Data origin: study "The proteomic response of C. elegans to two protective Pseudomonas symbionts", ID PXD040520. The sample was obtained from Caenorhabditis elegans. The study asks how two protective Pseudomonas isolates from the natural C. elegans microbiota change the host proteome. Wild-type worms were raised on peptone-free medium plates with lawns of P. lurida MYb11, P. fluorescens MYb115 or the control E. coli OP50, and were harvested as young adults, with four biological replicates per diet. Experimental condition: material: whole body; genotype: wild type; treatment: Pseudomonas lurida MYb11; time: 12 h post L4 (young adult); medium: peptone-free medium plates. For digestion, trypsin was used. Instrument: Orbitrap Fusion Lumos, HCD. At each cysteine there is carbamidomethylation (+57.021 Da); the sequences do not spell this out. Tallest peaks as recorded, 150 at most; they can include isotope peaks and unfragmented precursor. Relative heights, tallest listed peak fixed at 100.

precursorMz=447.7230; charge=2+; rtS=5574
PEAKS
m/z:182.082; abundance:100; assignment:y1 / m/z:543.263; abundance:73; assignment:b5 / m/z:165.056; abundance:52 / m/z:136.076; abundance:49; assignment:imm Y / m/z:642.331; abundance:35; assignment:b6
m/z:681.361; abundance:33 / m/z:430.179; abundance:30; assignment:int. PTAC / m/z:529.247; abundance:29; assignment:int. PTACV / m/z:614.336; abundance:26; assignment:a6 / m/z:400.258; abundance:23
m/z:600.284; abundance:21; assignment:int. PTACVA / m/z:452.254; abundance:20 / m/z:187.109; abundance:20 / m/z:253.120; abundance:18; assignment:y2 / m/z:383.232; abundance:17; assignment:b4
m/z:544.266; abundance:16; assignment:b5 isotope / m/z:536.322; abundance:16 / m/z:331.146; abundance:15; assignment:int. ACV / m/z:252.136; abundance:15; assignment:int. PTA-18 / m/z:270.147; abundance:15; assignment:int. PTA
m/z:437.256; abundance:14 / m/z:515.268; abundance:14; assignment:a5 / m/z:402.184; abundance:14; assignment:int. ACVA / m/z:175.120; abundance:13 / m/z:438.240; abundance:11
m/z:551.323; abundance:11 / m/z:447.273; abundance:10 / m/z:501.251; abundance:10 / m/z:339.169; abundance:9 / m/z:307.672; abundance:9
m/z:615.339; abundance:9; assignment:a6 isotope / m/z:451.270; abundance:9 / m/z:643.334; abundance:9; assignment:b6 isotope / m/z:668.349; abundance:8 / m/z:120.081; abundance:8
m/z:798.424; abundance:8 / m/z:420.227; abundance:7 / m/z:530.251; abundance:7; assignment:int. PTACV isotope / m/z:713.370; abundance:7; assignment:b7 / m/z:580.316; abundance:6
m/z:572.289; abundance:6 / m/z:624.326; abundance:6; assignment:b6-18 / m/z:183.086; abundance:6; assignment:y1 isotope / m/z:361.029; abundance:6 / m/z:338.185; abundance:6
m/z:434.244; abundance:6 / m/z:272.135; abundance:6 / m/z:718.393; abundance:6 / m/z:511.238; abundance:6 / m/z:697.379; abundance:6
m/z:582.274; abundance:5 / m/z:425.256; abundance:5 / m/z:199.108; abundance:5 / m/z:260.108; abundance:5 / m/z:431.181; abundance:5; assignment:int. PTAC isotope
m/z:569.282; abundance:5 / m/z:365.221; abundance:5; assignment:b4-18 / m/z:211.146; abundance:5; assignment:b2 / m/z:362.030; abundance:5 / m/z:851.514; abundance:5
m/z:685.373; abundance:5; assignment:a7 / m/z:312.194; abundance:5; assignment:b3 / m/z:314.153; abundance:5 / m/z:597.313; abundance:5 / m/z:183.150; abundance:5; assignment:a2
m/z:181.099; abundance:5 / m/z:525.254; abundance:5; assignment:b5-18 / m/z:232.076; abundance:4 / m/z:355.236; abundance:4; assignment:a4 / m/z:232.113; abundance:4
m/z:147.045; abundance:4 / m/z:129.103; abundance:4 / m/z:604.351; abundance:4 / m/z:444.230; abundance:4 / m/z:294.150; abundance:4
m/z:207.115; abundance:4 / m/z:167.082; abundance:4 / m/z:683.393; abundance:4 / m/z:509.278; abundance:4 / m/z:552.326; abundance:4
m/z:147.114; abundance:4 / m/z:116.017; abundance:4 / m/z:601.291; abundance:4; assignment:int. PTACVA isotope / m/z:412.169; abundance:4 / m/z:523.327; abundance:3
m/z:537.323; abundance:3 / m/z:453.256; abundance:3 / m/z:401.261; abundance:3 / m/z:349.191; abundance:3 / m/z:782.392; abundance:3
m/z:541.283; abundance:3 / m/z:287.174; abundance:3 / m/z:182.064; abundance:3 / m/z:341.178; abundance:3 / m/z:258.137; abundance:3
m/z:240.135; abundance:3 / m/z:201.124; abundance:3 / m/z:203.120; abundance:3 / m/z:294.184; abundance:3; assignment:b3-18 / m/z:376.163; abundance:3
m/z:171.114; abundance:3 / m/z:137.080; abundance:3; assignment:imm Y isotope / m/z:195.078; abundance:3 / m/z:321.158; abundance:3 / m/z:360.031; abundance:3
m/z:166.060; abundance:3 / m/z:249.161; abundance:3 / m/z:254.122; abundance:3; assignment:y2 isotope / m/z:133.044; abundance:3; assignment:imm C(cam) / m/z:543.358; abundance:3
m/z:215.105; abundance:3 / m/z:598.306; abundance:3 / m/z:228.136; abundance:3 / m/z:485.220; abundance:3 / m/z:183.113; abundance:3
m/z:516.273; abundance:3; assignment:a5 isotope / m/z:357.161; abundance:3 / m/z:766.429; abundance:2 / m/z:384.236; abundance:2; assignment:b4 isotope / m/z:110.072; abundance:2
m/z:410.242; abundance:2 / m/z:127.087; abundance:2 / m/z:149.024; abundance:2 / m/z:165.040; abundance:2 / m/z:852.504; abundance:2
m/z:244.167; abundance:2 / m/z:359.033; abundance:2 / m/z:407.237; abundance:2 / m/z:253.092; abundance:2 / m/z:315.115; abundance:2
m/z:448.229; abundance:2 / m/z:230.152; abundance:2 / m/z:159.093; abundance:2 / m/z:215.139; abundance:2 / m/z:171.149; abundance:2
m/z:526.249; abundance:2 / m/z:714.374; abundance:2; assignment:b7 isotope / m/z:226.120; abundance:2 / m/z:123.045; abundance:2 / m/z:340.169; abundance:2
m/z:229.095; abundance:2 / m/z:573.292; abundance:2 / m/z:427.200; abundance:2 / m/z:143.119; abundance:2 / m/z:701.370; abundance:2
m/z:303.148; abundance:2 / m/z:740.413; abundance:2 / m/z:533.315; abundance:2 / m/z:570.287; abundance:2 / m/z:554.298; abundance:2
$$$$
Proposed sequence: IPTACVAY
Confidence in the match: 98%
Could also be: none in contention
PTMs: only the fixed ones | Elemental formula: C40H63N9O12S | Theoretical neutral mass: 893.4317 Da | Precursor mass error: -0.3 ppm | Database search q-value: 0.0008 | Neutral mass: 893.431 Da | Residues the ladder does not order: I1-P2